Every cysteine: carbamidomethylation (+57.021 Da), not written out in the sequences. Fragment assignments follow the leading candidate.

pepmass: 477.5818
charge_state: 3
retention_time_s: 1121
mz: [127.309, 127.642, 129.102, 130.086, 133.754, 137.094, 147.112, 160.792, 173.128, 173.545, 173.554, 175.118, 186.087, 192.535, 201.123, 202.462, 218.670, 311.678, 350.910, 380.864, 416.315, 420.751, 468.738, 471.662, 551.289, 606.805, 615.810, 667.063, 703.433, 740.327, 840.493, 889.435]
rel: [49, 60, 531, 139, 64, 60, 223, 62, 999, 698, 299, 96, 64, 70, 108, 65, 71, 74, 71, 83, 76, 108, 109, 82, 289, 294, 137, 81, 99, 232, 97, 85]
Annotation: 129.102 y1-H2O, 130.086 y1-NH3, 147.112 y1, 173.128 a2, 201.123 b2, 420.751 y7 2+, 551.289 y9 2+, 606.805 y10-H2O 2+, 615.810 y10 2+, 703.433 y6, 840.493 y7
Call: SLETCHVESIKK - 0.90
Calculated monoisotopic mass: 1429.7235 Da; Intensity explained: 54%; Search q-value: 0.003; Source protein: Interferon-induced very large GTPase 1 (Gvin1, Q80SU7); Protein positions: 1968-1979; Order taken from the database: S1-L2, T4-C5, V7-K11

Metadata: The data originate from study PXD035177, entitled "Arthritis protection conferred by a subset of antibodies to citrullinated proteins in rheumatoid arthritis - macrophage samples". The sample is from Mus musculus. Sample details: material: macrophage protein extract; treatment: LPS stimulation overnight; dose: 500 ng/ml LPS; extract: immunoprecipitation with biotinylated monoclonal antibody. Proteolytic enzyme: trypsin. Spectra were recorded on Orbitrap Fusion Lumos using HCD fragmentation.